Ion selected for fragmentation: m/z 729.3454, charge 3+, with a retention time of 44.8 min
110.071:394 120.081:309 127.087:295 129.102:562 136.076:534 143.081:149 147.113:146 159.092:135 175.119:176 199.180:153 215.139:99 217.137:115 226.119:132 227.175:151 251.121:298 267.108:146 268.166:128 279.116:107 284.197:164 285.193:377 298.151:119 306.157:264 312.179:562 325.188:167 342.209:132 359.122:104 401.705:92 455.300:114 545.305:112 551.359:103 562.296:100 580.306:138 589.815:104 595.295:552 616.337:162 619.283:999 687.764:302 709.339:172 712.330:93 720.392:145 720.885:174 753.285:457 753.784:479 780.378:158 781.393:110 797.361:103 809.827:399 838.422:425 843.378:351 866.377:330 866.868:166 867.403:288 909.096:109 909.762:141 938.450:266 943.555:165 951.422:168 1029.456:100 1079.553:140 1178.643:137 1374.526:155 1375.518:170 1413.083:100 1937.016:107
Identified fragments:
175.119	y1 +R
306.157	y2 +M
619.283	y5 +PSE
843.378	y7 +SH
1374.526	y12
687.764	y12++
753.285	y13++ +M
809.827	y14++ +I
866.377	y15++ +I
951.422	y17++ +GI
285.193	b2 +[Carbamyl]-LK
342.209	b3 +G
455.300	b4 +I
268.166	b2-NH3
325.188	b3-NH3
551.359	b5-NH3
867.403	b16-H2O++
129.102	a1
199.180	II-CO internal
227.175	II internal
284.197	GII internal
110.071	imm(H)
753.784	y13++ isotope
1375.518	y12 isotope
Sequence: [Carbamyl]-LKGIIIMGEDDDSHPSEMR
ID confidence: highly likely, 90%
Alternatives: LK[Carbamyl]GIIIMGEDDDSHPSEMR (less likely, 5%)
The site of the modification is ambiguous.
PTMs: carbamylation on the N-terminus
Theoretical neutral mass: 2185.0144 Da
Precursor mass error: +0.0 ppm
Explained intensity: 49%
Backbone bonds with an ion: 10 of 18
Protein: PITH domain-containing protein 1 (PITHD1, Q9GZP4)
Organism: Homo sapiens
Residues the ladder does not order: L1-K2, G8-D12, S13-H14, P15-E17

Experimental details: The specimen is from Homo sapiens. The peptides result from digestion with trypsin. Fragmented by HCD.